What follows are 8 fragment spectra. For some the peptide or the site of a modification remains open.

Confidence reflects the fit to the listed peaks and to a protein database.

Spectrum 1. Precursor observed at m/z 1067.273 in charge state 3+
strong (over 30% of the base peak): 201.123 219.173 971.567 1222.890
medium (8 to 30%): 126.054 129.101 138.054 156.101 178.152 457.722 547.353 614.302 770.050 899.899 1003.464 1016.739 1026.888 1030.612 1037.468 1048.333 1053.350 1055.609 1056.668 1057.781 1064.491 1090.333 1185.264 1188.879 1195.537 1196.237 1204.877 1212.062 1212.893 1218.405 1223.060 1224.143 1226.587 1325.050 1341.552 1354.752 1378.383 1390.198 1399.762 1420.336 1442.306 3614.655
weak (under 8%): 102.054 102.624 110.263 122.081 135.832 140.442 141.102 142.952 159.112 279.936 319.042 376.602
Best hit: no confident match
Observed mass: 3198.797 Da

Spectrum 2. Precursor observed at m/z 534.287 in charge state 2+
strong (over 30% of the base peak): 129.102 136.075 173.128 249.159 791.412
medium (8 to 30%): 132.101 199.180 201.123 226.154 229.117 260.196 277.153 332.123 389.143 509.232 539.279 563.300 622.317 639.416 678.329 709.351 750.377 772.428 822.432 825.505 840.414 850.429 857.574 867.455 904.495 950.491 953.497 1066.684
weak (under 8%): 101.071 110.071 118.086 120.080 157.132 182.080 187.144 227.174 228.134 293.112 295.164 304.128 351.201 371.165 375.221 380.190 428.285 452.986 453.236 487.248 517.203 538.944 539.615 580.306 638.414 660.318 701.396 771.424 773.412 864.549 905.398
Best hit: YILDTSDKL (prob. 0.98)
Calculated monoisotopic mass: 1066.5546 Da | Matched intensity: 37% | Bond coverage: 7 of 8 | Observed mass: 1066.559 Da
Peaks accounted for:
y1	132.101
immonium Y	136.075
a2	249.159
y2	260.196
b2	277.153
y3	375.221
b4-18	487.248
y5	563.300
y6-18	660.318
y6	678.329
y7	791.412
y8	904.495

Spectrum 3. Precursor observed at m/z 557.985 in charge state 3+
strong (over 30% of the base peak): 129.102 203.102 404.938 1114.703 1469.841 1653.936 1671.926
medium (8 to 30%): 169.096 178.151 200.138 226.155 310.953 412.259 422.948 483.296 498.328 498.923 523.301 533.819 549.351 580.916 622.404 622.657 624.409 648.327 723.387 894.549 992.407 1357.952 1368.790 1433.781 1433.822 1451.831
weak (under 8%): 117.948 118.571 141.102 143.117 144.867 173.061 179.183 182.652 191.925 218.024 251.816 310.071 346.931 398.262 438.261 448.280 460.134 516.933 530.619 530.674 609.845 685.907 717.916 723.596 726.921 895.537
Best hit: APAKKKGAAAATSSKTPS (prob. 0.90)
Calculated monoisotopic mass: 1670.9315 Da | Matched intensity: 38% | Bond coverage: 7 of 17 | Observed mass: 1670.933 Da
Peaks accounted for:
a2	141.102
b2	169.096
y2	203.102
b9^2	412.259
b11^2	483.296
b12^2	533.819
b10	894.549
b15	1368.790
b16-18	1451.831
b16	1469.841
p	1671.926

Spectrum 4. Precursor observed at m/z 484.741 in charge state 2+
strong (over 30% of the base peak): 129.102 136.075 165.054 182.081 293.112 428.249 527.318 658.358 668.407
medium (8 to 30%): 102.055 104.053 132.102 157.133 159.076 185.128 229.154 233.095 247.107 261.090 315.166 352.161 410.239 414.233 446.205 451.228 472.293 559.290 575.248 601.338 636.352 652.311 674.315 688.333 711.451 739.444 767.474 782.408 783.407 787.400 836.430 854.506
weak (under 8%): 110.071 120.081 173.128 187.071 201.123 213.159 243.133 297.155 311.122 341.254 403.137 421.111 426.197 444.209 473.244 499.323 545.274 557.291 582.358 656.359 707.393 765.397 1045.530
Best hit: DAKLVMEY (prob. 0.95)
Calculated monoisotopic mass: 967.4685 Da | Matched intensity: 51% | Bond coverage: 6 of 7 | Observed mass: 967.467 Da
Peaks accounted for:
immonium E	102.055
immonium M	104.053
immonium Y	136.075
a2	159.076
y1	182.081
b2	187.071
internal LV	213.159
internal ME-28	233.095
internal ME	261.090
y2-18	293.112
b3-18	297.155
y2	311.122
b3	315.166
internal KLV	341.254
b4-18	410.239
b4	428.249
internal KLVM	472.293
internal LVME	473.244
a5	499.323
b5	527.318
b6	658.358
y6	782.408
b7	787.400

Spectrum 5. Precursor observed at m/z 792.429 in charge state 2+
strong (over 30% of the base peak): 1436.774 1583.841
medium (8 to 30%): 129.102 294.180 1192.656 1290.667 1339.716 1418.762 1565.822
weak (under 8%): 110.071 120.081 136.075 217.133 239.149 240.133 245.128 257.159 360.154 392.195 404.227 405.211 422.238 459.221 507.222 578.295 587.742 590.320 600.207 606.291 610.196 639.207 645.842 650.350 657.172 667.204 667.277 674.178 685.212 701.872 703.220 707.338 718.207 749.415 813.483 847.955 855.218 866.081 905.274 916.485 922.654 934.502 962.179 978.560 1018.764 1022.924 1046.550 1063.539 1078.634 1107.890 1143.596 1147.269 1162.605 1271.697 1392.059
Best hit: no confident match
Observed mass: 1582.843 Da

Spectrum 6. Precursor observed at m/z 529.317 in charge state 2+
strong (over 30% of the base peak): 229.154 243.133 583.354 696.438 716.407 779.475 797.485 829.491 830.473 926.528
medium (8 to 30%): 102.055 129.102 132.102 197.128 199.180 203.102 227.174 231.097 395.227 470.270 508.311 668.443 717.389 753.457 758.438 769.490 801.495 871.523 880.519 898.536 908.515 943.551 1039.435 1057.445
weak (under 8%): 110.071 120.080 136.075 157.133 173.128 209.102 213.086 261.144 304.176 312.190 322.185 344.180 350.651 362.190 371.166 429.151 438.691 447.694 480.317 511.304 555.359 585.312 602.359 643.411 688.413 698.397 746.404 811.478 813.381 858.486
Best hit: not identified
Observed mass: 1056.619 Da

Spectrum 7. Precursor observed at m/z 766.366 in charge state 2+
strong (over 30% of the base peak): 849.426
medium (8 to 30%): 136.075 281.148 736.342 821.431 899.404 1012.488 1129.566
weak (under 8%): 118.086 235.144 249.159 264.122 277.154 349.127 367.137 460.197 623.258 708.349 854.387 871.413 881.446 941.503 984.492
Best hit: not identified
Observed mass: 1530.717 Da

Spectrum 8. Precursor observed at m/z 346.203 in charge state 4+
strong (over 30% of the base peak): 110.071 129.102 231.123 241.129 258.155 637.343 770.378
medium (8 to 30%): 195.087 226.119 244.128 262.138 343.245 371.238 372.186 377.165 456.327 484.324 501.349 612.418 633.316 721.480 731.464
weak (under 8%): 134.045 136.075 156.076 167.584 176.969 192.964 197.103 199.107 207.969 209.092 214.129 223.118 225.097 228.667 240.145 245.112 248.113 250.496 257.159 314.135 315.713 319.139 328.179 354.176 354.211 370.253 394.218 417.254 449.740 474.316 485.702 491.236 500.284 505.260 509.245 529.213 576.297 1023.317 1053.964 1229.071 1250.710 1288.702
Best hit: TRILKHGAKDKD (prob. 0.99)
Calculated monoisotopic mass: 1380.7837 Da | Matched intensity: 52% | Bond coverage: 10 of 11 | Observed mass: 1380.783 Da
Peaks accounted for:
immonium H	110.071
y1	134.045
internal HG	195.087
b2-18	240.145
b2-17	241.129
y2-18	244.128
y2-17	245.112
b6^3	250.496
internal GAK	257.159
b2	258.155
y2	262.138
a3	343.245
b3-17	354.211
b3	371.238
internal GAKD	372.186
y3	377.165
internal KHGA	394.218
y8^2	449.740
a4	456.327
b4	484.324
y4	505.260
y5	576.297
b5	612.418
y6	633.316
b6-18	731.464
y7	770.378

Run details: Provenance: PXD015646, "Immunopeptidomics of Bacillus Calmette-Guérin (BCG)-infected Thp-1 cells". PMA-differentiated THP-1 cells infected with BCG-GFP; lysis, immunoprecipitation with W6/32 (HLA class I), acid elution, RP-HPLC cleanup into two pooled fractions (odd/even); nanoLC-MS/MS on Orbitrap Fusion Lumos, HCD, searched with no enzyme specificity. The workflow contained no protease digestion step. Which instrument? Orbitrap Fusion Lumos.